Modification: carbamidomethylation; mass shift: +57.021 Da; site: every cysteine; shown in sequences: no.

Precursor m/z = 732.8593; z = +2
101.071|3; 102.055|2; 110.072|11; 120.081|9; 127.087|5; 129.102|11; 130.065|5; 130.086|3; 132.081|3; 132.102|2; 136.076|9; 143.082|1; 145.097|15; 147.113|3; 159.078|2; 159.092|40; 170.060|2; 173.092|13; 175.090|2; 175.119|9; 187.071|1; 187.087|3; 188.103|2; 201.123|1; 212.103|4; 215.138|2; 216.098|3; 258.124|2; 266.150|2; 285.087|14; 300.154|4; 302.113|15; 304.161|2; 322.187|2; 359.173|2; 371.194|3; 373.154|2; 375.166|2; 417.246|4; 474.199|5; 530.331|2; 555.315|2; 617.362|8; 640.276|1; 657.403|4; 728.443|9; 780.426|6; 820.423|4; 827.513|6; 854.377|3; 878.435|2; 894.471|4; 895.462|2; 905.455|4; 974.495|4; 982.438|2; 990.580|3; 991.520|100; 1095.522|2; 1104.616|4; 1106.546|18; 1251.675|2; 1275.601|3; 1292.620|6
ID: TAWDPNYSILER [99%]
Calculated mass: 1463.7045 Da
Precursor error: -0.3 ppm
Matched intensity: 65%
Cleavages seen: 10 of 11
Ions assigned:
  102.055 imm. E
  136.076 imm. Y
  145.097 a2
  159.092 imm. W
  173.092 b2
  175.119 y1
  201.123 internal SI
  212.103 internal PN
  258.124 internal AW
  302.113 internal WD
  304.161 y2
  359.173 b3
  375.166 internal PNY
  417.246 y3
  474.199 b4
  530.331 y4
  617.362 y5
  780.426 y6
  894.471 y7
  974.495 y8-NH3
  991.520 y8
  1106.546 y9
  1275.601 y10-NH3
  1292.620 y10

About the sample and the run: Material from Nematostella vectensis was analysed. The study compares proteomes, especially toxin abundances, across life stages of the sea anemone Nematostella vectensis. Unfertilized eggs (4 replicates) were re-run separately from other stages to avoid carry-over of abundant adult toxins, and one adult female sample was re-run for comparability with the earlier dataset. Digested with trypsin. Spectra were acquired on Q Exactive. Peaks come from MaxQuant's processed lists, in which most multiply charged fragments are given as 1+.